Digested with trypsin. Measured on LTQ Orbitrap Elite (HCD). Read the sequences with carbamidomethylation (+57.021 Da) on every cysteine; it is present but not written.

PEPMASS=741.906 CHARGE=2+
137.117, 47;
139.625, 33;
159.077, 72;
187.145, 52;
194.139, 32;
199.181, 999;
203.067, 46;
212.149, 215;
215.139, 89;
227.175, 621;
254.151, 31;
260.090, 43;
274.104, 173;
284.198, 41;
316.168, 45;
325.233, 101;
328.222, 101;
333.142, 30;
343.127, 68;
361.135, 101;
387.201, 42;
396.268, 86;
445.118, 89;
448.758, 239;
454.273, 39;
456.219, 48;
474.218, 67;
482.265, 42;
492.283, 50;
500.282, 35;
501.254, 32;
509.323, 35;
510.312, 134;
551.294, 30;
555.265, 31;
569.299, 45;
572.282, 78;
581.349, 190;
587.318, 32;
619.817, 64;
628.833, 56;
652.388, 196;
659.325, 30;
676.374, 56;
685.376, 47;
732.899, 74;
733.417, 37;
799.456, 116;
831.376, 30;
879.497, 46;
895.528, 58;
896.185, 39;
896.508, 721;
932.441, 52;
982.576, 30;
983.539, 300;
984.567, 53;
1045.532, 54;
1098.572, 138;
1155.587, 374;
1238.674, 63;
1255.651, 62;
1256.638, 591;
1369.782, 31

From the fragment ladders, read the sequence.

Neutral precursor mass: 1481.797 Da, from m/z 741.906 at charge 2+.

Here is the y series, read from the C-terminus and starting from water plus a proton (19.018):
y 212.149: +193.131 = a gap (residues unknown)
y 325.233: +113.084 = L/I
y 396.268: +71.035 = A
y 510.312: +114.044 = N
y 581.349: +71.037 = A
y 652.388: +71.039 = A
y 799.456: +147.068 = F
y 896.508: +97.052 = P
y 983.539: +87.031 = S
y 1098.572: +115.033 = D
y 1155.587: +57.015 = G
y 1256.638: +101.051 = T
Gap from the last y ion to MH+: 226.17 = perhaps L/I + L/I

b series, read from the N-terminus, starting from a proton (1.007):
b2 227.175: +226.168 = perhaps L/I + L/I
b3 328.222: +101.047 = T

So far the sequence reads [gap 226.168]TGDSPFAANAL[gap 193.131], with masses in place of the unread parts. Leu and Ile weigh the same, so both are written L.

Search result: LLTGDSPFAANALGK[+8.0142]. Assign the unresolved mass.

226.168 Da is LL, whose residues add up to 226.168.
193.131 Da is GK[+8.0142], whose residues add up to 193.131.
Peptide mass: 1481.797 Da (calculated).

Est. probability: 99%
Annotated peaks:
137.117  y1-H2O
159.077  int TG
187.145  int LT-CO
194.139  y2-H2O
199.181  a2
203.067  int DS
212.149  y2
215.139  int LT
227.175  b2
260.090  int GDS
274.104  int TGD
316.168  int PFA
325.233  y3
328.222  b3
361.135  int TGDS
387.201  int PFAA
396.268  y4
448.758  y9++
482.265  b5-H2O
510.312  y5
569.299  b6-H2O
572.282  int PFAANA
581.349  y6
619.817  y13-H2O++
652.388  y7
732.899  precursor-H2O++
799.456  y8
896.508  y9
983.539  y10
1098.572  y11
1155.587  y12
1256.638  y13